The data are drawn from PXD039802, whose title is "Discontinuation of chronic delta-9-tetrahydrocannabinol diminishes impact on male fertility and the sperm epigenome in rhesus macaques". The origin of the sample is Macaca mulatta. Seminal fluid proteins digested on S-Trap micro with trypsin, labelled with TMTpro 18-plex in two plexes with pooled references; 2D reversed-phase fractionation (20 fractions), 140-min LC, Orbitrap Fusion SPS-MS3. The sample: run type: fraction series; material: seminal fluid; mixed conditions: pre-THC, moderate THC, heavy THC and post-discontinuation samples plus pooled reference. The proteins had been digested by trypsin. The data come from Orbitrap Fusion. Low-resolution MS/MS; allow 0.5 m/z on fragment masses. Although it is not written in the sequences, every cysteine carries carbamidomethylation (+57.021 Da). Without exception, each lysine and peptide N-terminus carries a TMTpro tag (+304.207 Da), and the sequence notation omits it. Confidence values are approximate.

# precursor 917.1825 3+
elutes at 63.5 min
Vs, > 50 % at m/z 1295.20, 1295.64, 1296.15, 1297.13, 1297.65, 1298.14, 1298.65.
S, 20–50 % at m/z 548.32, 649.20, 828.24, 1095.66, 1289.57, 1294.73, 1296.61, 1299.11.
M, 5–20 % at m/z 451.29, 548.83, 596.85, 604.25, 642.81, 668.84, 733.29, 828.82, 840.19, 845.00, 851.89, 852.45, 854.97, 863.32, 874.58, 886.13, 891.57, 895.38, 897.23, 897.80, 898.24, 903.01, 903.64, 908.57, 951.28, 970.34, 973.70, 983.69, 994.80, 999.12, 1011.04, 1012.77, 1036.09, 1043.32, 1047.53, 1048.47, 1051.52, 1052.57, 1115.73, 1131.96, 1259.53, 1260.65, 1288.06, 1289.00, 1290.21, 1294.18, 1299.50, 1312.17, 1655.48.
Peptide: AKAYLEEECPETLRK (90%)
PTMs: only the fixed ones; Chemical formula: C103[13C]21H204N24[15N]6O36S; Precursor error: -1.6 ppm; Matched intensity: 8%; Precursor neutral mass: 2748.526 Da; Stretches of unproven order: A1-E6, P10-R14
Fragment assignments:
| m/z | ion |
|---|---|
| 451.29 | y1 |
| 1047.53 | y6 |
| 604.25 | y7^2 |
| 668.84 | y8^2 |
| 733.29 | y9^2 |
| 642.81 | b6^2 |
| 851.89 | b9^2 |
| 891.57 | b10-18^2 |